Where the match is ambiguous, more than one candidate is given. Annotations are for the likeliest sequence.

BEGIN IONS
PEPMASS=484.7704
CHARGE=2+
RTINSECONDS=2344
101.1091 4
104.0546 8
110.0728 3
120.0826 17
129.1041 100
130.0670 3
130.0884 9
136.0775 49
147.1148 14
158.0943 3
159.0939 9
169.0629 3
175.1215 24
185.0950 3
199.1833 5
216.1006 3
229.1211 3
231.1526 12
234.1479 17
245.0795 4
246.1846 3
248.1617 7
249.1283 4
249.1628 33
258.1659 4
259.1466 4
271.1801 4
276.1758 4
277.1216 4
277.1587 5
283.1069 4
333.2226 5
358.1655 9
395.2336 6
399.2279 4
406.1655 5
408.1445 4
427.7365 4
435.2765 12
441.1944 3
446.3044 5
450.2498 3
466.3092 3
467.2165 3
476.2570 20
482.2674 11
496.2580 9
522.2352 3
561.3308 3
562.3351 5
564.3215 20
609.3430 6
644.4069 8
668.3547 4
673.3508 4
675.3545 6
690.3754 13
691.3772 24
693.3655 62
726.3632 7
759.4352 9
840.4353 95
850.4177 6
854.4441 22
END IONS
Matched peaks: y1 +R = 175.1215; y3 +FL = 435.2765; y4 +E = 564.3215; y5 +E = 693.3655; y6 +F = 840.4353; b2 +KF = 276.1758; y1-NH3 = 158.0943; y2-NH3 = 271.1801; y5-H2O = 675.3545; b2-H2O = 258.1659; b2-NH3 = 259.1466; a1 = 101.1091; parent-NH3++ = 476.2570; int FEE = 406.1655; immonium F = 120.0826
Peptide: KFEEFLR
Assignment confidence: 75%
Alternative assignments: KFEEFIR [25%]
The sequence fits with Ile and with Leu.
Neutral mass: 967.526 Da

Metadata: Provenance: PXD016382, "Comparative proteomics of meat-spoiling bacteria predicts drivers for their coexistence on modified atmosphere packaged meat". Sample details: material: bacterial cells; medium: meat simulation medium; time: exponential growth phase. Protease: trypsin. Spectra from Q Exactive HF-X, fragmentation method HCD.